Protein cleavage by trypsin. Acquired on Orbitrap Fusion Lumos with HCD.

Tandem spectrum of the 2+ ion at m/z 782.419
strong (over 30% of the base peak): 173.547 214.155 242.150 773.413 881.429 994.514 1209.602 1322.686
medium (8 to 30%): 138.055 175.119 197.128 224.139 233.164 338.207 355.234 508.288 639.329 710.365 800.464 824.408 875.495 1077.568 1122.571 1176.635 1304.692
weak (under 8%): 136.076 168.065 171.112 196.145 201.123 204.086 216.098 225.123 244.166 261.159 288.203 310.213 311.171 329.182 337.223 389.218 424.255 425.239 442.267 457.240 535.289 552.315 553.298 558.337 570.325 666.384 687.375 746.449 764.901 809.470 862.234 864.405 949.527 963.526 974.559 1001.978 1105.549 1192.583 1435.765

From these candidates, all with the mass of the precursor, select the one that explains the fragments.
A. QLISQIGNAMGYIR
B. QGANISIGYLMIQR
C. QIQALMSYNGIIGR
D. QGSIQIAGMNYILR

Answer: A
The b and y ion matches total 16 for A, 2 for B, 4 for C and 3 for D.

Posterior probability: 0.99
Fragment ions:
y1+	175.119
y2+	288.203
y4+	508.288
y5+	639.329
y6+	710.365
y7+	824.408
y8+	881.429
y9+	994.514
y10+	1122.571
y11+	1209.602
y12+	1322.686
y13+	1435.765
b2+	242.150
b3+	355.234
b4+	442.267
b5+	570.325
y8-NH3+	864.405
y10-NH3+	1105.549
y11-NH3+	1192.583
b2-H2O+	224.139
b2-NH3+	225.123
b3-H2O+	337.223
b3-NH3+	338.207
b4-H2O+	424.255
b4-NH3+	425.239
b5-H2O+	552.315
b5-NH3+	553.298
b6-NH3+	666.384
a2+	214.155
precursor-H2O++	773.413
internal-IG	171.112
internal-IS	201.123
internal-SQ	216.098
internal-ISQ-H2O	311.171
internal-ISQ	329.182
Y immonium	136.076